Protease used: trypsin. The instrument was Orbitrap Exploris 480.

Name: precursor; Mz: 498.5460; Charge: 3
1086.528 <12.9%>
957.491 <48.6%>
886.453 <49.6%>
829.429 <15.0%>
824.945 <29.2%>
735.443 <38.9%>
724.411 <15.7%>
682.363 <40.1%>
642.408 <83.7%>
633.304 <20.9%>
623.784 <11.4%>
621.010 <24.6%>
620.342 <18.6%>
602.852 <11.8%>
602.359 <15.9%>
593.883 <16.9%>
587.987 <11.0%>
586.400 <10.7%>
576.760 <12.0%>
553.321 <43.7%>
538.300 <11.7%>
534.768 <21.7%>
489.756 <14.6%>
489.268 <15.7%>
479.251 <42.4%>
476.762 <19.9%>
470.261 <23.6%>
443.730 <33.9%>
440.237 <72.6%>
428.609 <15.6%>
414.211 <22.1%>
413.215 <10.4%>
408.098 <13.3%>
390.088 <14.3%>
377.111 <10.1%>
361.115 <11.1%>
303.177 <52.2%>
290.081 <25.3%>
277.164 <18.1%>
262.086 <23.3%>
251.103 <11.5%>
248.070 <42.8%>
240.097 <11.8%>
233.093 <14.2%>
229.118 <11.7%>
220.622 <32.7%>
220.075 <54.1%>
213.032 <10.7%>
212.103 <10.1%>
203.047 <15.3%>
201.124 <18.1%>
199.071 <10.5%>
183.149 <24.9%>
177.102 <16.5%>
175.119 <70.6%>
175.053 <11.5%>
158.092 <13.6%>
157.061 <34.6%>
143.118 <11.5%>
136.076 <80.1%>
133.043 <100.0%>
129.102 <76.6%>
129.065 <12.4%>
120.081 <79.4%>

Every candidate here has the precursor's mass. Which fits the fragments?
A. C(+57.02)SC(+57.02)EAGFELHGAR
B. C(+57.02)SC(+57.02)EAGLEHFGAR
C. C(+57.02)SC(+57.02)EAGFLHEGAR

C(+57.02)SC(+57.02)EAGFELHGAR, option A. Matches (b and y ions) = 16 for A, 11 for B and 12 for C.

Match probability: 0.99
Assignments:
m/z 133.043: a1+
m/z 120.081: F immonium
m/z 440.237: y4+
m/z 175.119: y1+
m/z 220.075: a2+
m/z 303.177: y3+
m/z 886.453: y8+
m/z 957.491: y9+
m/z 553.321: y5+
m/z 248.070: b2+
m/z 479.251: y9++
m/z 682.363: y6+
m/z 443.730: y8++
m/z 220.622: y4++
m/z 290.081: int. C(+57.02)E
m/z 262.086: int. C(+57.02)E-CO
m/z 534.768: y10-H2O++
m/z 277.164: y5++
m/z 829.429: y7+
m/z 390.088: b3-H2O+
m/z 158.092: y1-NH3+
m/z 408.098: b3+
m/z 1086.528: y10+
m/z 129.065: int. AG
m/z 623.784: y11++
m/z 361.115: int. C(+57.02)EA
m/z 377.111: int. SC(+57.02)E